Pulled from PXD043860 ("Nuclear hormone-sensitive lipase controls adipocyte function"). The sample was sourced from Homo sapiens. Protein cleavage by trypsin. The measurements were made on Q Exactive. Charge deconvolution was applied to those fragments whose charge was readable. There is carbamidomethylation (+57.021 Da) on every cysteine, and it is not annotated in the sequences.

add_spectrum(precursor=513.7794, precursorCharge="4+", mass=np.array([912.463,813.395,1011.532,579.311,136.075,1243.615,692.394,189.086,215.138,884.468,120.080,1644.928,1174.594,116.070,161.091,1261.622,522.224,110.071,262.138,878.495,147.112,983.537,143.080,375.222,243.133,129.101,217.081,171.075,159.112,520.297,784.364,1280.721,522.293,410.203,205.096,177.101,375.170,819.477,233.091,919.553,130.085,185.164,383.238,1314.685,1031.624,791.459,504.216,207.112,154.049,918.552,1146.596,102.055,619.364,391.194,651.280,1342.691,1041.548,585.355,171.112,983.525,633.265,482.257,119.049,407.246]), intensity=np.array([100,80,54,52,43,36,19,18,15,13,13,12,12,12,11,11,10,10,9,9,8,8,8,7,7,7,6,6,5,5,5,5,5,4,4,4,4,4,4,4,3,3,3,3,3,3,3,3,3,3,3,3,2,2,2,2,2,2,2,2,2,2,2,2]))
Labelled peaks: 912.463 = b8, 813.395 = b7, 1011.532 = b9, 579.311 = y5, 136.075 = Imm-Y, 1243.615 = b11-H2O, 692.394 = y6, 884.468 = a8, 120.080 = Imm-F, 1174.594 = b10, 1261.622 = b11, 110.071 = Imm-H, 262.138 = y2, 878.495 = y8, 147.112 = y1, 983.537 = a9, 375.222 = y3, 129.101 = y1-H2O, 522.293 = y4, 205.096 = int(GF), 177.101 = int(GF-CO), 130.085 = y1-NH3, 791.459 = y7, 1146.596 = a10, 1342.691 = b12-H2O, 1041.548 = y9, 171.112 = int(IG), 407.246 = b3
First choice: IRHYAGDVVYSVIGFIDK, probability 99%
Mods: none
Chemical formula: C96H146N24O26
Theoretical neutral mass: 2051.0840 Da
Explained intensity: 74%
Bond coverage: 12 of 17
Protein match: Unconventional myosin-Id (MYO1D, O94832)
Protein positions: 505-522
Observed mass: 2051.088 Da
Residues the ladder does not order: I1-H3, Y4-D7